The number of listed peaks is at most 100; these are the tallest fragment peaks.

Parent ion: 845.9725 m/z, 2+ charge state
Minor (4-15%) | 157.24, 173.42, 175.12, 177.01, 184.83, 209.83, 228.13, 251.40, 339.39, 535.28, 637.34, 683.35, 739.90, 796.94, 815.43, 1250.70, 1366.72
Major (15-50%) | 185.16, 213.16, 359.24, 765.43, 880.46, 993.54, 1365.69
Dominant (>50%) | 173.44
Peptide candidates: {"VLIDEKLDKYDIAR": "high, 99%"}
Mods: none
Chemical formula: C76H127N19O24
Precursor mass error: +0.2 ppm
Explained intensity: 50%
Backbone bonds with an ion: 9 of 13
Taxon: Clostridioides difficile
Neutral mass: 1689.930 Da
Order not fixed by the main ion series: V1-L2, E5-K6, Y10-D11, I12-A13
Peak annotations: 175.12: y1, 185.16: a2, 213.16: b2, 359.24: y3, 637.34: y5, 683.35: y11++, 739.90: y12++, 765.43: y6, 880.46: y7, 993.54: y8, 1250.70: y10, 1365.69: y11

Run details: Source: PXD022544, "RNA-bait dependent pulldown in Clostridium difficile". The biological source of the sample is Clostridioides difficile 630. Experimental condition: strain: 630; material: cell lysate; extract: RNA-bait pull-down eluate (streptavidin beads). The digest was prepared with trypsin. Spectra were acquired by HCD fragmentation; the instrument was Orbitrap Fusion.